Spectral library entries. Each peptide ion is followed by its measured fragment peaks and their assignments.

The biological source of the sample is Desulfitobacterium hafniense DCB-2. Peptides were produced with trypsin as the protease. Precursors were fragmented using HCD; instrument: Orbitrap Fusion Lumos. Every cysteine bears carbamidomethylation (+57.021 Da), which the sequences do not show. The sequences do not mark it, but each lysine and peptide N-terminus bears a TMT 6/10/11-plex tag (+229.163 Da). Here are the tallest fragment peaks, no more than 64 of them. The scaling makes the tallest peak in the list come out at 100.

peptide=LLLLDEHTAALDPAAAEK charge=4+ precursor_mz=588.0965
102.056	5	Imm-E
110.072	26	Imm-H
115.087	7	internal AA-CO
120.082	4	?
136.077	5	?
141.103	7	internal PA-CO
143.083	6	internal AA
169.098	9	internal PA
173.093	9	internal TA
178.249	5	?
178.256	5	?
201.088	5	internal AE
221.105	3	?
229.120	7	internal LD
230.172	36	intact tag
240.136	5	internal PAA
244.160	6	y2-H2O^2
267.111	5	internal EH
315.262	4	a1
343.257	9	b1
376.279	85	y1
448.279	3	?
456.342	12	b2
459.288	5	?
463.312	19	?
473.333	9	?
487.312	12	y2-H2O
505.323	71	y2
518.328	8	?
527.380	4	?
532.326	26	b7^2
559.847	5	?
560.341	4	?
560.837	9	?
568.852	5	?
569.428	14	b3
573.844	27	b8-H2O^2
576.360	57	y3
576.396	11	?
582.850	38	b8^2
595.365	8	?
596.356	11	?
609.303	5	?
609.363	29	b9-H2O^2
618.368	35	b9^2
644.882	11	b10-H2O^2
647.398	43	y4
653.887	64	b10^2
682.512	7	b4
705.440	9	?
710.429	10	b11^2
718.435	8	y5
738.347	5	?
758.938	18	b12-H2O^2
767.943	100	b12^2
773.409	4	?
797.540	44	b5
804.509	4	?
847.458	9	?
898.587	5	a6
926.583	43	b6
930.531	7	?
958.526	14	?
1063.642	7	b7
Confidence in the match: 99%